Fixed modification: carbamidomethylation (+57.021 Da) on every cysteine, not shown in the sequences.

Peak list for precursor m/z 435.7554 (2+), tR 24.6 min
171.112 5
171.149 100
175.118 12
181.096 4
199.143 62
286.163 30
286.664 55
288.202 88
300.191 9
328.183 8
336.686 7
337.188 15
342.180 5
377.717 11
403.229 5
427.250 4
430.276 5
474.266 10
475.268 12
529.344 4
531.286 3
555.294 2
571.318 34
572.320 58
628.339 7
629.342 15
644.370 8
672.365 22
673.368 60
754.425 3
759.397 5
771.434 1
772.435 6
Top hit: VVTPADLR (prob. 99%)
PTMs: none | Molecular formula: C38H67N11O12 | Theoretical neutral mass: 869.4971 Da | Mass error: -0.9 ppm | Explained intensity: 57% | Cleavages seen: 7 of 7 | Source protein: LGFP repeat protein (MSMEG_2739, A0QVY4) | Position in protein: 724-731
Matched peaks: 171.15 = a_2; 288.20 = y_2; 199.14 = b_2; 571.32 = y_5; 286.16 = y_5^2+; 672.37 = y_6; 175.12 = y_1; 474.27 = y_4; 300.19 = b_3; 336.69 = y_6^2+; 403.23 = y_3; 771.43 = y_7

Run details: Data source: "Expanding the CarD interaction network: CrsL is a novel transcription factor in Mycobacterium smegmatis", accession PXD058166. The sample was taken from Mycolicibacterium smegmatis. Sample conditions: material: cells; genotype: ApeB-FLAG; treatment: anhydrotetracycline induction; dose: 10 ng/mL anhydrotetracycline; time: stationary phase (24 h); medium: Middlebrook 7H9 with 0.2% glycerol and 0.05% Tween 80; extract: anti-FLAG immunoprecipitation eluate. Digestion enzyme: trypsin. Fragmentation by HCD; spectra measured on Orbitrap Fusion Lumos.